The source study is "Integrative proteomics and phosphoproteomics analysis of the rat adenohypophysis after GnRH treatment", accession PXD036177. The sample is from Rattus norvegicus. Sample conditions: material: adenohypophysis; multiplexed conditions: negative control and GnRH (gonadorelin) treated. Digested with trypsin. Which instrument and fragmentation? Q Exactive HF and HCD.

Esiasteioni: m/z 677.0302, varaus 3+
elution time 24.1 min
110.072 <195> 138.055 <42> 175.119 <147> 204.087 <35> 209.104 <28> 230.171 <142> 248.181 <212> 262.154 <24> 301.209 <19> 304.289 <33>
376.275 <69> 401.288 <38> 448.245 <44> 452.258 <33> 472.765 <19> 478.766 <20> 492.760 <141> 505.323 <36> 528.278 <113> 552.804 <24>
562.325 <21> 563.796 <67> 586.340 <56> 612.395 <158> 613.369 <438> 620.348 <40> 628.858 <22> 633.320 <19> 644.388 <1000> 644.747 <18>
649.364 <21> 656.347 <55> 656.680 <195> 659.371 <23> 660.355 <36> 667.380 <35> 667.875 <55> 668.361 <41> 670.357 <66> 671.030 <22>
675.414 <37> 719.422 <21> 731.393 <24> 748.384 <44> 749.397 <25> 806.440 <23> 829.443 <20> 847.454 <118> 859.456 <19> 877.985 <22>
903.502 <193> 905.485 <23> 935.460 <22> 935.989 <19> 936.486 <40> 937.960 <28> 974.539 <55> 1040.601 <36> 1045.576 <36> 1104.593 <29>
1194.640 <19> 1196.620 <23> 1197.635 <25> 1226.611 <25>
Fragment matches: [(376.28, "y(1) +K(+229.16)"), (505.32, "y(2) +E"), (620.35, "y(3) +D"), (719.42, "y(4) +V"), (806.44, "y(5) +S"), (903.50, "y(6) +P"), (452.26, "y(6)++"), (974.54, "y(7) +A"), (1045.58, "y(8) +A"), (448.25, "b(1) +(+229.16)-W(+31.99)"), (748.38, "b(4) +QAT"), (847.45, "b(5) +V"), (492.76, "b(6)++ +H"), (528.28, "b(7)++ +A"), (563.80, "b(8)++ +A"), (478.77, "y(7)-H2O++"), (829.44, "b(5)-H2O"), (671.03, "precursor-H2O+++"), (110.07, "immonium H"), (230.17, "tag ion")]
Ranked matches:
- (+229.16)-W(+31.99)QATVHAAPSVDEK(+229.16)	0.90
Modifications: a TMT 6/10/11-plex tag on the N-terminus, dioxidation on W1 and a TMT 6/10/11-plex tag on K14 | Elemental formula: C84[13C]8H143N21[15N]2O28 | Theoretical neutral mass: 2028.0682 Da | Error: +0.3 ppm | Cleavages seen: 11 of 13 | Species: Rattus norvegicus | Measured neutral mass: 2028.069 Da | Residues whose order the peaks leave open: Q2-T4